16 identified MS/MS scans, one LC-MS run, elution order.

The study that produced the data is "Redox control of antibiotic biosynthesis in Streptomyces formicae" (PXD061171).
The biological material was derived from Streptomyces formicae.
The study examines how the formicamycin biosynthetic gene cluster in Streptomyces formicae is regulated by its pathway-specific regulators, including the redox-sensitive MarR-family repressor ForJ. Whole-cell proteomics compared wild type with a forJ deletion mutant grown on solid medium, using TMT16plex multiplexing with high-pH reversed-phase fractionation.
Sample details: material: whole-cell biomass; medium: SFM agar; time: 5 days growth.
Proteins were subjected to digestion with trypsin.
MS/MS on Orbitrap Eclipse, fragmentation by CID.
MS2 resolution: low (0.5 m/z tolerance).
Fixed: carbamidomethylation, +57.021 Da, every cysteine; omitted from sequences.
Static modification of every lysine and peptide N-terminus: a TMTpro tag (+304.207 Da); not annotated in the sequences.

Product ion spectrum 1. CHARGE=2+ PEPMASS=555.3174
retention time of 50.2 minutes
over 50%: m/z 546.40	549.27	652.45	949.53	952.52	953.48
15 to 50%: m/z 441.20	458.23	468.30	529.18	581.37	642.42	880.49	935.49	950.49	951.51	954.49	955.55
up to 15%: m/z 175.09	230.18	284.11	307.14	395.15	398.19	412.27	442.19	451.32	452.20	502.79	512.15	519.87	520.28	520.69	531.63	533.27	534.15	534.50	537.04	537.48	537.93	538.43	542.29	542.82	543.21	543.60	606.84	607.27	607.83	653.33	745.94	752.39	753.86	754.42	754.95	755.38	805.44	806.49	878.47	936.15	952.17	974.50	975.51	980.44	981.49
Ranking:
- YLAPGER (98%)
Labelled peaks:
y(1): 175.09
y(4)-NH3: 441.20
y(4)-NH3 isotope: 442.19
y(4): 458.23
b(1): 468.30
y(5): 529.18
parent-H2O 2+: 546.40
b(2): 581.37
y(6): 642.42
b(3): 652.45
b(3) isotope: 653.33
b(5): 806.49
b(6): 935.49

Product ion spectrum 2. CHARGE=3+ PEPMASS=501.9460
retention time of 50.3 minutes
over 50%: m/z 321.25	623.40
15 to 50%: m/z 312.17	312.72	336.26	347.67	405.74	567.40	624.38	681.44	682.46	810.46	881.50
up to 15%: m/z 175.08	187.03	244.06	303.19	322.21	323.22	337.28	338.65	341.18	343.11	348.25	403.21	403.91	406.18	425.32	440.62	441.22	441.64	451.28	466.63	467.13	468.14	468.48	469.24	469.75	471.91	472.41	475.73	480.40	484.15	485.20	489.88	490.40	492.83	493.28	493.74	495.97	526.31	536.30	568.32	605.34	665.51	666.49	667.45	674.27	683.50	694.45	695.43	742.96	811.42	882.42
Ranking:
- YVGGEAPTLHR (99%)
Labelled peaks:
y(1): 175.08
y(2): 312.17
y(6) 2+: 347.67
b(5) 2+: 405.74
y(3): 425.32
b(6) 2+ or y(8) 2+: 441.22
y(9) 2+: 469.24
b(7) 2+: 489.88
parent-H2O 3+: 495.97
y(4): 526.31
b(2): 567.40
b(2) isotope: 568.32
y(5)-H2O: 605.34
y(5): 623.40
b(10) 2+: 665.51
b(4): 681.44
y(6): 694.45
y(6) isotope: 695.43
b(5): 810.46
b(5) isotope: 811.42
b(6): 881.50
b(6) isotope: 882.42

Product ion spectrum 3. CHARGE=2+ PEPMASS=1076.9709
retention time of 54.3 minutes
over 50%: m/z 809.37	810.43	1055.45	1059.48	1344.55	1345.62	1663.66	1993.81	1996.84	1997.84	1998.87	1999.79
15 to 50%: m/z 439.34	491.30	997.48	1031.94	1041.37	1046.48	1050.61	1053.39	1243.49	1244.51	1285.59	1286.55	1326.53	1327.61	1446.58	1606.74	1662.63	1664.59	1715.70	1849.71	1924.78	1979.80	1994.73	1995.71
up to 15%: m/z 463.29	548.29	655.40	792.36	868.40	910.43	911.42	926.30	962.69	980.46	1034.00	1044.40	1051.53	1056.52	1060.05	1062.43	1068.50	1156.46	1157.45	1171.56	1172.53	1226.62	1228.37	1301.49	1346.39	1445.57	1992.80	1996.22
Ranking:
- WGCCGGSSSTPGSETYR (99%)
Labelled peaks:
y(3): 439.34
a(1): 463.29
b(1): 491.30
b(2): 548.29
y(5): 655.40
y(7)-NH3: 792.36
y(7): 809.37
b(4): 868.40
y(8): 910.43
y(9)-NH3: 980.46
y(9): 997.48
a(7): 1041.37
b(8): 1156.46
y(11): 1171.56
y(12): 1228.37
b(9): 1243.49
y(13): 1285.59
b(10)-H2O: 1326.53
b(10): 1344.55
y(14): 1445.57
y(16): 1662.63

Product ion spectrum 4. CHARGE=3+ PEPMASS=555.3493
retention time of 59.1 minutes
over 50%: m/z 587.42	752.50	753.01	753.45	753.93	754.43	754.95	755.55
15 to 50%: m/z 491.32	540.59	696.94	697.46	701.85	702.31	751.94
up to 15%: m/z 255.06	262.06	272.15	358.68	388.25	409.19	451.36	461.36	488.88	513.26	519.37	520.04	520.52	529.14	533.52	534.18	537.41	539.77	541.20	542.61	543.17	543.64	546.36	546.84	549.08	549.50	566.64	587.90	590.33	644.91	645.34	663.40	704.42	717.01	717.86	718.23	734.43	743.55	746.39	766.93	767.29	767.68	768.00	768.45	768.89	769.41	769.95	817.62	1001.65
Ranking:
- ADATAIIKPR (90%)
Labelled peaks:
y(2): 272.15
b(2): 491.32
y(7)-H2O 2+: 543.17
y(8) 2+: 587.42
y(9) 2+: 644.91
b(4): 663.40
b(8) 2+: 696.94
y(3): 704.42
b(5): 734.43
y(4): 817.62
y(6): 1001.65

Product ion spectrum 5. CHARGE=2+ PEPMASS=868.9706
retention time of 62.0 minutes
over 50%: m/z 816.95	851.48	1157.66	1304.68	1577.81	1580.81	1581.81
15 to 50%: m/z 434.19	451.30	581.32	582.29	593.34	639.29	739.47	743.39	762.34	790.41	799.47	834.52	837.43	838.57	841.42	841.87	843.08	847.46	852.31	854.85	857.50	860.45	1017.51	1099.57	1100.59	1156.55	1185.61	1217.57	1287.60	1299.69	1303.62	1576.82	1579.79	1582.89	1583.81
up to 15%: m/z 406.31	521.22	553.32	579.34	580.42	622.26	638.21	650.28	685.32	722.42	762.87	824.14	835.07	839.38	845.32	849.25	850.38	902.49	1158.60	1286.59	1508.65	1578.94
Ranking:
- EFGPGTTYEK (90%)
Labelled peaks:
a(1): 406.31
b(1): 434.19
y(1): 451.30
a(2): 553.32
b(2): 581.32
b(3): 638.21
y(3): 743.39
y(7): 1099.57
y(8): 1156.55
b(8): 1157.66
b(8) isotope: 1158.60
b(9): 1286.59
y(9): 1303.62

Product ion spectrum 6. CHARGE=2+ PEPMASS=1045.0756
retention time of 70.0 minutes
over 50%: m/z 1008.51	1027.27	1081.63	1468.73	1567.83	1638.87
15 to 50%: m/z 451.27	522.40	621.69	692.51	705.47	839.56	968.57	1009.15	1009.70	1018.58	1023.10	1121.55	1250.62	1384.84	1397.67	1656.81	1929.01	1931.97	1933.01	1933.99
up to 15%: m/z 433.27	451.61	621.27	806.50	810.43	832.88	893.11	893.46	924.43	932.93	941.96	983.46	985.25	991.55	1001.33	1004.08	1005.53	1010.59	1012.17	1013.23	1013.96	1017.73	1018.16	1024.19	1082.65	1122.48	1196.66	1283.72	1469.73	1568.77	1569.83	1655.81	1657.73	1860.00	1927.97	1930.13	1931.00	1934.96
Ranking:
- QSGQTSDIEFAVAK (99%)
Labelled peaks:
b(1): 433.27
y(1): 451.27
y(2): 522.40
y(4): 692.51
b(4): 705.47
b(5): 806.50
y(5): 839.56
b(6): 893.46
y(6): 968.57
b(7)-NH3: 991.55
b(7): 1008.51
y(7): 1081.63
y(7) isotope: 1082.65
b(8): 1121.55
b(8) isotope: 1122.48
y(8): 1196.66
b(9): 1250.62
y(9): 1283.72
y(10): 1384.84
b(10): 1397.67
b(11): 1468.73
b(11) isotope: 1469.73
b(12): 1567.83
b(12) isotope: 1568.77
y(12): 1569.83
b(13): 1638.87
y(13): 1656.81
y(13) isotope: 1657.73

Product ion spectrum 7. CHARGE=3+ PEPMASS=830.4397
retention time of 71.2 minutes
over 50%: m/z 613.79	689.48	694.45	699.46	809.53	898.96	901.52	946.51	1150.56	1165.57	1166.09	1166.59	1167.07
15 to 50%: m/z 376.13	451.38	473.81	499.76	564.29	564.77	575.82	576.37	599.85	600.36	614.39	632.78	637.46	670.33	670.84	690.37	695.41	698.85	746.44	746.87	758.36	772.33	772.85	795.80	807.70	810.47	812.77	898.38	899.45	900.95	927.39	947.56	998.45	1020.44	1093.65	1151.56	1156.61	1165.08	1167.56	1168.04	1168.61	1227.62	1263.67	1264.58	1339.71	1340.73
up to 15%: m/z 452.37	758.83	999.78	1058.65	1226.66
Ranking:
- AVVDHGDEVIGFHDGWK (99%)
Labelled peaks:
y(1): 451.38
y(1) isotope: 452.37
y(5) 2+: 473.81
b(7) 2+: 499.76
b(8) 2+: 564.29
y(7) 2+: 575.82
b(9) 2+: 613.79
y(8) 2+: 632.78
y(2): 637.46
b(10) 2+: 670.84
b(4): 689.48
b(4) isotope: 690.37
y(3): 694.45
y(3) isotope: 695.41
b(11) 2+: 698.85
y(10) 2+: 746.87
b(12) 2+: 772.85
y(4): 809.53
y(4) isotope: 810.47
b(14) 2+: 898.38
y(13) 2+: 900.95
b(15) 2+: 927.39
y(5): 946.51
y(5) isotope: 947.56
b(7): 998.45
b(16) 2+: 1020.44
y(6): 1093.65
y(7): 1150.56
y(7) isotope: 1151.56
b(9): 1226.66
y(8): 1263.67
b(10): 1339.71
b(10) isotope: 1340.73

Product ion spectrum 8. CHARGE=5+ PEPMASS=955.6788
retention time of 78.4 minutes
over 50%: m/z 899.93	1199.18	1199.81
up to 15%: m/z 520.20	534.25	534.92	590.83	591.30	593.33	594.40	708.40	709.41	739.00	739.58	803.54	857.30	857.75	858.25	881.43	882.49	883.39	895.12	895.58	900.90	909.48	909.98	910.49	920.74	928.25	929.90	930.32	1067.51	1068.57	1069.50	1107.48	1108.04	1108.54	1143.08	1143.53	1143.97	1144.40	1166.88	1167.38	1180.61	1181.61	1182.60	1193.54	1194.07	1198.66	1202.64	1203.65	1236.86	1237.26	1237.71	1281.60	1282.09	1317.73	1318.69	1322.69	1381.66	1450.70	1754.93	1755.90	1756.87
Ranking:
- TVSCEWIPAPYEEFKDPQGNPDYGNHDLSDRPK (90%)
Labelled peaks:
y(17) 3+: 739.00
b(5): 881.43
b(5) isotope: 882.49
y(13) 2+: 909.48
b(6): 1067.51
b(6) isotope: 1068.57
y(17) 2+: 1107.48
y(24) 3+: 1143.08
y(25) 3+: 1166.88
b(7): 1180.61
b(7) isotope: 1181.61
y(26) 3+: 1199.18
y(27) 3+: 1236.86

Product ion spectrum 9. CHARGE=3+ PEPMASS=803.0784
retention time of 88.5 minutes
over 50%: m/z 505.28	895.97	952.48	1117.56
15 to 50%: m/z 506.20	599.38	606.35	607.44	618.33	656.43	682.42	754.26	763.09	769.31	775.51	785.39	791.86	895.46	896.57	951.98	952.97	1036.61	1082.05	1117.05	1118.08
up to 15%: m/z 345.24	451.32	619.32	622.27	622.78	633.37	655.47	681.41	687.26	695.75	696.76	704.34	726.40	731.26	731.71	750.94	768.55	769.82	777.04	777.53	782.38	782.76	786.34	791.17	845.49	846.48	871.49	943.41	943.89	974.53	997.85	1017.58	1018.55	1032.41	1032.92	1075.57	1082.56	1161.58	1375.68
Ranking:
- TAEPGVDTWEATNLLCVAR (90%)
Labelled peaks:
y(3): 345.24
y(4): 505.28
y(4) isotope: 506.20
b(3): 606.35
y(5): 618.33
y(5) isotope: 619.32
b(9)-H2O 2+: 622.27
b(10) 2+: 695.75
y(6) or b(11) 2+: 731.26
b(12) 2+: 782.38
y(7): 845.49
b(14) 2+: 895.46
b(15) 2+: 952.48
b(7): 974.53
y(9): 1017.58
b(16) 2+: 1032.41
b(8): 1075.57
b(18) 2+: 1117.56

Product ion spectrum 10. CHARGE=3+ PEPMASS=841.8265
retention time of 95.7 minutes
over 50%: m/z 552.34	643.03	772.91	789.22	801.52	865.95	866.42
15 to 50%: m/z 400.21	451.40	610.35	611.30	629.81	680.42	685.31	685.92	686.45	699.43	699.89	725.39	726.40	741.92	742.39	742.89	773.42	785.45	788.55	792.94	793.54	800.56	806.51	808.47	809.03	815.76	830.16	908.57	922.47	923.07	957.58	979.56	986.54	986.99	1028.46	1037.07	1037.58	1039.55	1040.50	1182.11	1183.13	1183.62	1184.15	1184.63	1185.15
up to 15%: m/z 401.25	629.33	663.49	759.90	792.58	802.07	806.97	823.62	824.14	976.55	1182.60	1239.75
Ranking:
- KGEFVDLFADLQTK (98%)
Labelled peaks:
y(1): 451.40
y(2): 552.34
b(6) 2+: 643.03
y(3): 680.42
b(7) 2+: 699.43
b(8) 2+: 772.91
y(4): 793.54
b(9) 2+: 808.47
b(10) 2+: 866.42
y(5): 908.57
b(11) 2+: 922.47
y(6): 979.56
b(12) 2+: 986.54
b(13) 2+: 1037.07
y(8): 1239.75

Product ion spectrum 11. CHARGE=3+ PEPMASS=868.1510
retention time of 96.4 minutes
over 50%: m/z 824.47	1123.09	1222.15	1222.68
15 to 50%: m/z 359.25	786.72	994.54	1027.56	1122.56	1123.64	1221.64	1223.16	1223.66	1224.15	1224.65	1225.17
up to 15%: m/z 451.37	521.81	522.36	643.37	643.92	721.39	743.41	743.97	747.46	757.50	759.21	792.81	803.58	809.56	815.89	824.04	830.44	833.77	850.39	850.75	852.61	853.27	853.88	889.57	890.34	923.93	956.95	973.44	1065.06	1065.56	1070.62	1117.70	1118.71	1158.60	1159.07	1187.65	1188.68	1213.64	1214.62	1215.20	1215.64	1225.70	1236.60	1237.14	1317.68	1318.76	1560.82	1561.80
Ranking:
- GLSLTLVEAEGADREVLADALR (90%)
Labelled peaks:
y(3): 359.25
y(9) 2+: 521.81
y(12) 2+: 643.37
y(14) 2+: 743.41
y(7): 757.50
b(14)-H2O 2+ or b(14)-NH3 2+: 850.39
b(6): 889.57
b(8): 1117.70
b(8) isotope: 1118.71
b(19) 2+: 1123.09
b(20) 2+: 1158.60
b(21) 2+: 1214.62
b(10): 1317.68
b(13): 1560.82

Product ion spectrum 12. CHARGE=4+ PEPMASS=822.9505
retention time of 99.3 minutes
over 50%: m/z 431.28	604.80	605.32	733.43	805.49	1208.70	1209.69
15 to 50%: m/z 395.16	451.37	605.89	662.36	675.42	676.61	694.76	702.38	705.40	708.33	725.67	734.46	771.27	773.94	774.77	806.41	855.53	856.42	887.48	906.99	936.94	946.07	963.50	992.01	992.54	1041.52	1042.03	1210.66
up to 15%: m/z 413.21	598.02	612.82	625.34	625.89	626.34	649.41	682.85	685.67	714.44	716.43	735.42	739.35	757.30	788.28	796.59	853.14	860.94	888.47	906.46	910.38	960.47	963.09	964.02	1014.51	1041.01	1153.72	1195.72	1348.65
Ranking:
- EVEAPGPPAAFGIDGVIGVPQGAPVELEIR (90%)
Labelled peaks:
y(11) 2+: 605.32
b(3): 662.36
y(13) 2+: 682.85
b(4): 733.43
b(4) isotope: 734.46
y(7): 855.53
y(7) isotope: 856.42
b(6): 887.48
b(6) isotope: 888.47
b(16) 2+: 906.46
b(17) 2+: 963.50
b(18) 2+: 992.01
b(19) 2+: 1041.01
a(10): 1195.72
y(11): 1208.70
y(11) isotope: 1209.69

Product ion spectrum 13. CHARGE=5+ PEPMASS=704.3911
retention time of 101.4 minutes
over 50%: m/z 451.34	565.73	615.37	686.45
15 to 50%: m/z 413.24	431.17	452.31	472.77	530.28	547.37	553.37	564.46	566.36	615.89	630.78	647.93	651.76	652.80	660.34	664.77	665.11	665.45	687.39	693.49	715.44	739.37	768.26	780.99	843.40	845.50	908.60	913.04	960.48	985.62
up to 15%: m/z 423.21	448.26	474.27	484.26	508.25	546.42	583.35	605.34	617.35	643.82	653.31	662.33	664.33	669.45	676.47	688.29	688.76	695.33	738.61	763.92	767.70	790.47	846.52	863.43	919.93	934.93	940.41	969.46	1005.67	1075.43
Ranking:
- LQLGEVDAVVTDSALAAGQAAQDPTVELK (90%)
Labelled peaks:
y(1): 451.34
y(1) isotope: 452.31
b(2) or y(2)-H2O: 546.42
y(2): 564.46
y(3): 693.49
b(5): 845.50
b(5) isotope: 846.52
y(15) 2+ or b(15) 2+: 908.60

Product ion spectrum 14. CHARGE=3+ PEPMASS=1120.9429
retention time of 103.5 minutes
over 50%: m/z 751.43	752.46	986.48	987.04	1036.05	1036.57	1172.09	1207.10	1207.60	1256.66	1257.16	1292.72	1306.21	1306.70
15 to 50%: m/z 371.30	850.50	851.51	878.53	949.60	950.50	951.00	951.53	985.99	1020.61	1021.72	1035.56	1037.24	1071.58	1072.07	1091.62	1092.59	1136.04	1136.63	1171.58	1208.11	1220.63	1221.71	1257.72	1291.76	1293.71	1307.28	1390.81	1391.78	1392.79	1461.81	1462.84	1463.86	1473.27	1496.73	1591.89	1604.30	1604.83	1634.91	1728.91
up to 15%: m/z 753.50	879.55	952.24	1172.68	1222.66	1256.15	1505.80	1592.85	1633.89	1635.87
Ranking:
- ISPFELESALLEHEAVAEAAVVPAPDPVR (99%)
Labelled peaks:
y(3): 371.30
y(7): 751.43
y(8): 850.50
b(5): 878.53
b(5) isotope: 879.55
y(9): 949.60
b(14) 2+: 951.00
b(15) 2+: 986.48
y(10): 1020.61
b(16) 2+: 1036.05
y(11): 1091.62
b(18) 2+: 1136.04
b(19) 2+: 1171.58
b(20) 2+: 1207.10
b(8): 1207.60
y(12): 1220.63
b(21) 2+: 1256.66
y(13): 1291.76
y(25) 2+: 1306.70
y(14): 1390.81
b(10): 1391.78
b(10) isotope: 1392.79
y(15): 1461.81
b(12): 1633.89

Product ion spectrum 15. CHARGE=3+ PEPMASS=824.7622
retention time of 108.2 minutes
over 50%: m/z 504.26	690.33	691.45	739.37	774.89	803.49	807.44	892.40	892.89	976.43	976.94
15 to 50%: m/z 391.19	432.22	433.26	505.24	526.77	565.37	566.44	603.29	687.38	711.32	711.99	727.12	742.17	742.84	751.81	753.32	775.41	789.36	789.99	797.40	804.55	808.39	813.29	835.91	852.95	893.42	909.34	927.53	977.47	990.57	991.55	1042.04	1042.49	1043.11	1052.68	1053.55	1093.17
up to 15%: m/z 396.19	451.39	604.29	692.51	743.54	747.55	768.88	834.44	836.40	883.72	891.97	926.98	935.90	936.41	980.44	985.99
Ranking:
- FLPDGFASQDTWLSVLTDR (90%)
Labelled peaks:
y(3): 391.19
y(4): 504.26
y(4) isotope: 505.24
b(2): 565.37
b(2) isotope: 566.44
y(5) or y(10) 2+: 603.29
y(6): 690.33
y(12) 2+: 711.32
b(11) 2+: 742.84
y(7): 803.49
y(7) isotope: 804.55
b(5): 834.44
b(12) 2+: 835.91
b(13) 2+: 892.40
b(16) 2+: 1042.04
b(7): 1052.68

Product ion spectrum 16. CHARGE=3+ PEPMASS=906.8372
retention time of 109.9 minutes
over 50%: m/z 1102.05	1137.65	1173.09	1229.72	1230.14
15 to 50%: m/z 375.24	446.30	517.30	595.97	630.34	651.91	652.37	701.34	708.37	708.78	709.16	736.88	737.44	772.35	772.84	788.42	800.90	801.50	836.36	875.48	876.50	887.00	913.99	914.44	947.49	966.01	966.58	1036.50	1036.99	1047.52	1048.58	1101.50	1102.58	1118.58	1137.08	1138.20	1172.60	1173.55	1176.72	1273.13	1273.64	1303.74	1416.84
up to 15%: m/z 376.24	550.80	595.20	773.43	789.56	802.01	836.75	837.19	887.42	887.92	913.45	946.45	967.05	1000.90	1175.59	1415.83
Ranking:
- GIEQVESAAILGAGATASSALAALSR (99%)
Labelled peaks:
y(3): 375.24
y(4): 446.30
y(5): 517.30
y(6): 630.34
y(15) 2+: 652.37
y(7): 701.34
b(13) 2+: 772.84
y(8): 788.42
y(8) isotope: 789.56
y(18) 2+ or b(14) 2+: 800.90
y(19) 2+ or b(15) 2+: 836.36
y(9): 875.48
y(9) isotope: 876.50
b(16) 2+: 887.00
b(17)-H2O 2+: 913.45
y(10): 946.45
b(18) 2+: 966.01
y(11) or b(7): 1047.52
b(21) 2+: 1102.05
y(12) or b(8): 1118.58
b(22) 2+: 1137.08
b(23) 2+: 1173.09
y(13): 1175.59
b(25) 2+: 1273.13
y(15): 1303.74
b(11): 1415.83
y(16): 1416.84